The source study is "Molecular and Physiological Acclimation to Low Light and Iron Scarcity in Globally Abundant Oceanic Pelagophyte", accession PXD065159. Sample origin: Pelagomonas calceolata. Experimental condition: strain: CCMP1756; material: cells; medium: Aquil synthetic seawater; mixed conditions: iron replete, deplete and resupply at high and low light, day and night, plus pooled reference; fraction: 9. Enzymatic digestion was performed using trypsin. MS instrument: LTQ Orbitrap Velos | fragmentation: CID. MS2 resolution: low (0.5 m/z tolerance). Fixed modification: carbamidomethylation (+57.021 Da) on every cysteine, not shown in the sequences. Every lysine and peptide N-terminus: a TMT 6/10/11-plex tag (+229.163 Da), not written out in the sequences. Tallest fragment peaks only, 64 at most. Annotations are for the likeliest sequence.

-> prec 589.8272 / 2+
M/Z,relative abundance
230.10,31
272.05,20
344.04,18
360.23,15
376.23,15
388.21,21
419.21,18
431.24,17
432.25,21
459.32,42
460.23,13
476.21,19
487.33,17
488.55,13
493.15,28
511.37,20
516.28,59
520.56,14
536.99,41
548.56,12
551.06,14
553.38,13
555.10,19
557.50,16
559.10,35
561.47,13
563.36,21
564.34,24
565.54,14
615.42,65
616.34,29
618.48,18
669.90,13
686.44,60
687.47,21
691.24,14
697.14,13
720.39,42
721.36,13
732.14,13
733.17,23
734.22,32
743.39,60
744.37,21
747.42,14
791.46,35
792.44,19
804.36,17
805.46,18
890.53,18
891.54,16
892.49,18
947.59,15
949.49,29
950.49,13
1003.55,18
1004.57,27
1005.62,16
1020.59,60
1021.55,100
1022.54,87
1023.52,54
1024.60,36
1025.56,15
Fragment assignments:
493.15 y5
564.34 y6 +A
720.39 y8 +GV
791.46 y9 +A
892.49 y10 +T
388.21 b2 +GT
459.32 b3 +A
516.28 b4 +G
615.42 b5 +V
686.44 b6 +A
743.39 b7 +G
890.53 b8 +F
947.59 b9 +G
1004.57 b10 +G
419.21 y4-NH3
476.21 y5-NH3
360.23 a2
431.24 a3
460.23 b3 isotope
616.34 b5 isotope
687.47 b6 isotope
721.36 y8 isotope
744.37 b7 isotope
792.44 y9 isotope
1005.62 b10 isotope
Interpretation: GTAGVAGFGGR - secure
Chemical formula: C48[13C]4H84N15[15N]O15 | Calculated mass: 1177.6407 Da | Explained intensity: 42% | Bonds covered: 10 of 10 | Protein match: Methyltransferase type 11 domain-containing protein (PECAL_3P28340, A0A8J2SHN7) | Taxon: Pelagomonas calceolata